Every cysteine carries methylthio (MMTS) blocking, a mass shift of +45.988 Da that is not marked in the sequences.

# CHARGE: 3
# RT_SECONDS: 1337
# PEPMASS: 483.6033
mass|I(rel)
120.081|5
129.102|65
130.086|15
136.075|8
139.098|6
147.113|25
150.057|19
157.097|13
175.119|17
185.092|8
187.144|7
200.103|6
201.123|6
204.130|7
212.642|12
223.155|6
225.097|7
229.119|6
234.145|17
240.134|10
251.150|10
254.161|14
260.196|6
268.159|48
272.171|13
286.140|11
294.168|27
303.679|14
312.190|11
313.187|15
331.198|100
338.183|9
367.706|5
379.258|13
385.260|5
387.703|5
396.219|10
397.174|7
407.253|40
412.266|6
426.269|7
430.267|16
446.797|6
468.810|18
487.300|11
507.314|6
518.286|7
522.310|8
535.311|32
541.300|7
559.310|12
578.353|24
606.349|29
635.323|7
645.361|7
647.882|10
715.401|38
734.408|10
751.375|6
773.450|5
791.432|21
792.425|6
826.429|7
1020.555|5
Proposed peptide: RHLQAQGVEVPSK 0.99
Formula: C62H105N21O19
Calculated monoisotopic mass: 1447.7896 Da
Precursor error: -1.0 ppm
Intensity explained: 73%
From protein: Eukaryotic translation initiation factor 5B (Eif5b, Q05D44)
Measured neutral mass: 1447.788 Da
Specificity: one end was not made by the enzyme
Stretches of unproven order: R1-H2
Peaks accounted for: y1-H2O = 129.102, y1-NH3 = 130.086, y1 = 147.113, y3-H2O++ = 157.097, internal PS = 185.092, internal QA = 200.103, internal VE-CO = 201.123, b3++ = 204.130, internal HL-CO = 223.155, internal VE = 229.119, y2 = 234.145, internal HL = 251.150, b4++ = 268.159, internal GVE = 286.140, b2 = 294.168, b5++ = 303.679, y3-H2O = 313.187, y3 = 331.198, b6++ = 367.706, a3 = 379.258, b7-NH3++ = 387.703, b7++ = 396.219, b3 = 407.253, y4 = 430.267, a4 = 507.314, b4-NH3 = 518.286, b4 = 535.311, y5-H2O = 541.300, y5 = 559.310, a5 = 578.353, b5 = 606.349, y7 = 715.401, b6 = 734.408, b7 = 791.432, y8-NH3 = 826.429

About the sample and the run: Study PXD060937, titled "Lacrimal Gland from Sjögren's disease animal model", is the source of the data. Species of origin: Mus musculus. The study compares the lacrimal gland proteome of a mouse model of Sjögren's disease and aqueous-deficient dry eye with wild-type control mice. Lacrimal glands from 38-week-old male NOD-derived NOR/LtJ mice and age- and sex-matched BALB/c controls were analysed by label-free quantitative proteomics. Sample conditions: material: lacrimal gland; strain: BALB/c; health: healthy control; time: 38 weeks of age; extract: urea lysate, S-Trap tryptic digest. Protease for the digest: trypsin. How were the spectra acquired? On Orbitrap Fusion ETD, using HCD.